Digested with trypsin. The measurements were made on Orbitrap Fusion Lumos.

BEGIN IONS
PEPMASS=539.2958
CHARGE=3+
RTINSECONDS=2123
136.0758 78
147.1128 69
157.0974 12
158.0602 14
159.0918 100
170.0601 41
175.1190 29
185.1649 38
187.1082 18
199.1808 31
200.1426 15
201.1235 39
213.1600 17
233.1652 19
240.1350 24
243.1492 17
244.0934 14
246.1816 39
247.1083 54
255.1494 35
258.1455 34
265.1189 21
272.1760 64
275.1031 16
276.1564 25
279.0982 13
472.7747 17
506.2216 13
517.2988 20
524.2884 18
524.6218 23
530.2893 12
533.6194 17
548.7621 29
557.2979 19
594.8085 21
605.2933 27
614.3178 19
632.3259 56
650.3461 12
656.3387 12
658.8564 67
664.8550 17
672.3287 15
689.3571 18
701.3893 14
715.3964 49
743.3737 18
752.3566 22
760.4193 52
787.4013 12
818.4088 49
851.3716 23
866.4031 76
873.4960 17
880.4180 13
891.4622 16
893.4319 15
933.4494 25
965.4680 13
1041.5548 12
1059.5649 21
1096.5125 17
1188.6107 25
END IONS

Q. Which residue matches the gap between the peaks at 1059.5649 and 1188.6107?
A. The difference is 129.0458, which corresponds to glutamate (E), residue mass 129.0426.

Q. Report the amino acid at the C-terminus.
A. Lysine (K).

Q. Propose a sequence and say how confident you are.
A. WLKEDALKDQIEK - 0.99

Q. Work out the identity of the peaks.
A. 147.1128 = y1; 159.0918 = Imm-W; 244.0934 = int. DQ; 258.1455 = y2-H2O; 272.1760 = a2; 276.1564 = y2; 472.7747 = y8(2+); 517.2988 = y4; 530.2893 = y9(2+); 533.6194 = prec-NH3(3+); 594.8085 = y10(2+); 614.3178 = b10(2+); 632.3259 = y5; 650.3461 = y11-NH3(2+); 658.8564 = y11(2+); 672.3287 = b5; 715.3964 = y12(2+); 743.3737 = b6; 760.4193 = y6; 873.4960 = y7; 1041.5548 = y9-H2O; 1059.5649 = y9; 1188.6107 = y10

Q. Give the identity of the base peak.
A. For m/z 159.0918, the assignment is Imm-W: the immonium ion of tryptophan.

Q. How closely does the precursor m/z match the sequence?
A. Compared with the calculated m/z (539.2945), the error amounts to +2.4 ppm.